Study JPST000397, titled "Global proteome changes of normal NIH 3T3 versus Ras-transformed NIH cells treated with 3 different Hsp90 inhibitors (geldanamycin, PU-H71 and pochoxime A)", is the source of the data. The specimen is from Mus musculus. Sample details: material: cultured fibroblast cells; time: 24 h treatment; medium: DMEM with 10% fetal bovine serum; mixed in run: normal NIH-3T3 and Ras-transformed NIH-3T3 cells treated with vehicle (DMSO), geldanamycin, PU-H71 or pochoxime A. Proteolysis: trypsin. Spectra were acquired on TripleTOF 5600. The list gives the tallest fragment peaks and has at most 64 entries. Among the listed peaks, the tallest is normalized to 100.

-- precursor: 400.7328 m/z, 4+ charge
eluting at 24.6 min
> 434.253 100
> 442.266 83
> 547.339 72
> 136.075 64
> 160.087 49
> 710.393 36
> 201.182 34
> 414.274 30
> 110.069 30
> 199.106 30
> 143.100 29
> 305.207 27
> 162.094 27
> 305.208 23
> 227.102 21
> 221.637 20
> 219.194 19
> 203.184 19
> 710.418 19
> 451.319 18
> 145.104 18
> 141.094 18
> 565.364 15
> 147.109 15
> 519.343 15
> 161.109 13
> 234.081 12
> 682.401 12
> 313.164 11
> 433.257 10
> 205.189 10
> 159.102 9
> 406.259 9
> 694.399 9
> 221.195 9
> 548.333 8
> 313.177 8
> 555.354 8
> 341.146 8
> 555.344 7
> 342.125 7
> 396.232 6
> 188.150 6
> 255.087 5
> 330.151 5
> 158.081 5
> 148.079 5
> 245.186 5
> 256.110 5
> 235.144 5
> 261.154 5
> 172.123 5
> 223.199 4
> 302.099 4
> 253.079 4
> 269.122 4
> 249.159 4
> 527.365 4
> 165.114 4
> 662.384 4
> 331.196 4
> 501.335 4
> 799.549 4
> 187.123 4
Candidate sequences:
* (itraq8)-ELYVPENK(itraq8) [confident]
Formula: C59[13C]14H118N16[15N]2O21; Calculated mass: 1598.9129 Da; Mass error: -6.8 ppm; Protein match: Bifunctional 3'-phosphoadenosine 5'-phosphosulfate synthase 1 (Papss1, Q60967); Neutral mass: 1598.902 Da; Residues the ladder does not order: none
Annotation:
451.319	y1
565.364	y2
694.399	y3
396.232	y4^2
434.253	b1
547.339	b2
710.393	b3
548.333	y2-NH3
406.259	a1
519.343	a2
682.401	a3
341.146	int(PEN)
136.075	immonium Y